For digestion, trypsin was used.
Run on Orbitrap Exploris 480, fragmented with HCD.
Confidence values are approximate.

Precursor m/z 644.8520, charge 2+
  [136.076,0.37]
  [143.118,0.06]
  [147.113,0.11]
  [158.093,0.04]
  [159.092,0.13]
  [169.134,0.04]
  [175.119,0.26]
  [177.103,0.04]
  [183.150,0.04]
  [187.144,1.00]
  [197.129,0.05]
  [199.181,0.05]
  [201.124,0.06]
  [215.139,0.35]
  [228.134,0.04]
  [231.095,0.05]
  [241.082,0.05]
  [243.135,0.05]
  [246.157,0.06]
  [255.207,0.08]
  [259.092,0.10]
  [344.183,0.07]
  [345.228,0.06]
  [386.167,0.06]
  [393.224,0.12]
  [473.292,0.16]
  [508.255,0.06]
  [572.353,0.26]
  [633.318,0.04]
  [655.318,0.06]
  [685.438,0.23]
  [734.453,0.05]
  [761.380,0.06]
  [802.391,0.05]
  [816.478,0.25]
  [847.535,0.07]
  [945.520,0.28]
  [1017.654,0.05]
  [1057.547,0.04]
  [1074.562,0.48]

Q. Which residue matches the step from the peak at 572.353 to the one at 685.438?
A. Measured gap 113.085 versus residue mass 113.084: a match to leucine or isoleucine (L/I).

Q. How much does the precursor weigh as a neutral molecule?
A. Using (m/z − 1.00728) × 2, the mass is 1287.689 Da.

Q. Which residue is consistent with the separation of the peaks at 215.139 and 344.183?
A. A difference of 129.044 is observed; it matches glutamate (E), residue mass 129.043.

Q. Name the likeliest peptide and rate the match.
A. TLEEMLVQVAR, 99%

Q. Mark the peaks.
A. 187.14 a2, 1074.56 y9, 215.14 b2, 945.52 y8, 175.12 y1, 572.35 y5, 816.48 y7, 685.44 y6, 259.09 int. EE, 344.18 b3, 246.16 y2, 345.23 y3, 197.13 b2-H2O, 241.08 int. EE-H2O, 243.14 int. LE, 158.09 y1-NH3, 1057.55 y9-NH3, 228.13 int. VQ

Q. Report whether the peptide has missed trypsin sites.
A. The peptide contains none.

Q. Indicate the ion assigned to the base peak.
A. At m/z 187.144 the ion is a2, which denotes the first 2 residues (TL), charge 1+, minus CO.

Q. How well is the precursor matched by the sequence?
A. The calculated m/z comes out at 644.8501, for an error of +2.9 ppm.

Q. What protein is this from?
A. Trafficking protein particle complex subunit 8 (A0A8R2LUZ1), residues 711 to 721.